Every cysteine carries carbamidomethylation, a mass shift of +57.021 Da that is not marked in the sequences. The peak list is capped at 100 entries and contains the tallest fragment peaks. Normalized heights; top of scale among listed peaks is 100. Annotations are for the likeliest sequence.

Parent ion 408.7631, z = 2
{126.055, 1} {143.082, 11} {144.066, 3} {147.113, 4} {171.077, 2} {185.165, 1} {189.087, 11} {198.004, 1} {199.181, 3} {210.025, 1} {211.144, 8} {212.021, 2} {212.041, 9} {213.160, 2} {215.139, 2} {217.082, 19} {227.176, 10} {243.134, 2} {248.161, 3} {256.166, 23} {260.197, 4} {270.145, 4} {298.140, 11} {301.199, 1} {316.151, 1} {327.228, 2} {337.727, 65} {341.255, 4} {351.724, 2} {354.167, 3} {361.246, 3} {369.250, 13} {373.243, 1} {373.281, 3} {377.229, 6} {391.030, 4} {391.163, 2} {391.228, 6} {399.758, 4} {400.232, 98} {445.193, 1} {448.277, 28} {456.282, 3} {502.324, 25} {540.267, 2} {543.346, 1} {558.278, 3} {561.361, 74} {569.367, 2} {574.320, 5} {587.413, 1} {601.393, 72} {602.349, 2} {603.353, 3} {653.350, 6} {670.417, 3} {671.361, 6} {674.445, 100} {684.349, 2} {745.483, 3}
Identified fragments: 674.445 y6; 561.361 y5; 337.727 y6++; 448.277 y4; 256.166 b3; 369.250 b4; 143.082 b2; 227.176 internal II; 341.255 a4; 147.113 y1; 399.758 precursor-H2O++; 199.181 internal II-CO; 745.483 y7; 361.246 y3; 248.161 y2; 456.282 b5; 670.417 b7; 569.367 b6; 215.139 internal LT; 373.243 y7++; 543.346 y5-H2O
Proposed peptide: AAIISLTK [high]
Elemental formula: C37H69N9O11
Theoretical neutral mass: 815.5117 Da
Error: -0.0 ppm
Explained intensity: 52%
Backbone bonds with an ion: 7 of 7
Measured neutral mass: 815.512 Da
Residues whose order the peaks leave open: none

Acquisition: In terms of species, the sample is from Staphylococcus aureus. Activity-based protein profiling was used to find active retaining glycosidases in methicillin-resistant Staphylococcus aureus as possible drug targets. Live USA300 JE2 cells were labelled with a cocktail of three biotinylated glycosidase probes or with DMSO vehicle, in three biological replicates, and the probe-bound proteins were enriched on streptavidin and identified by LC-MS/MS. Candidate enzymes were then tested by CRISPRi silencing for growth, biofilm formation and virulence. Conditions of this sample: strain: USA300 JE2; material: cells; medium: tryptic soy agar with 100 mM MgCl2; time: 24 h growth; extract: streptavidin enrichment of probe-labelled proteins. Digestion protease: trypsin. For these measurements the instrument was LTQ Orbitrap and fragmentation was done by CID.